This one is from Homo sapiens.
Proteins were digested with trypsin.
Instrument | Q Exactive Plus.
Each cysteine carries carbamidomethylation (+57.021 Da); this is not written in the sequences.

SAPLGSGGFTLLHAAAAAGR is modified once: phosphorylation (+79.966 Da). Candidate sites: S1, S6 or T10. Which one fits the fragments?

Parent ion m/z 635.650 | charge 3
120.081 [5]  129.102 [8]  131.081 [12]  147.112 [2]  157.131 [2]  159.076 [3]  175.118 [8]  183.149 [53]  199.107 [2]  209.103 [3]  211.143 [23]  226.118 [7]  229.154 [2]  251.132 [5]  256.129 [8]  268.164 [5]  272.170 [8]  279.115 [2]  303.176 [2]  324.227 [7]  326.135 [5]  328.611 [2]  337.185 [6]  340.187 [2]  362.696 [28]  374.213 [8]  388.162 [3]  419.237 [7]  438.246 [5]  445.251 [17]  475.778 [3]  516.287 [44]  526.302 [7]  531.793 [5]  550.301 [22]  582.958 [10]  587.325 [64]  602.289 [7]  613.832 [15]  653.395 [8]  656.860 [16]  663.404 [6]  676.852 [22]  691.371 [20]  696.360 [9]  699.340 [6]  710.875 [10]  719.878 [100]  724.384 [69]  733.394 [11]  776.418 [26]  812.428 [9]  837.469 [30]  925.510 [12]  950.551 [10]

Site: S6. Peptide: SAPLGS(ph)GGFTLLHAAAAAGR. S6, not T10, is consistent with y11++ at 526.302 and y14++ at 656.860. Evidence: b2+ at 159.076 and b3+ at 256.129. Fits S6. Does not fit S1.

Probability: 99%
Peak labels: immonium F 120.081 | a2+ 131.081 | b2+ 159.076 | y1+ 175.118 | PL-CO internal 183.149 | HA internal 209.103 | PL internal 211.143 | b3+ 256.129 | PLG internal 268.164 | y3+ 303.176 | y8++ 362.696 | y4+ 374.213 | y9++ 419.237 | y5+ 445.251 | y10++ 475.778 | y6+ 516.287 | y11++ 526.302 | y18+++ 582.958 | y7+ 587.325 | y14++ 656.860 | y15-H3PO4++ 691.371 | y16-H3PO4++ 719.878 | y8+ 724.384 | y17-H3PO4++ 776.418 | y9+ 837.469 | y10+ 950.551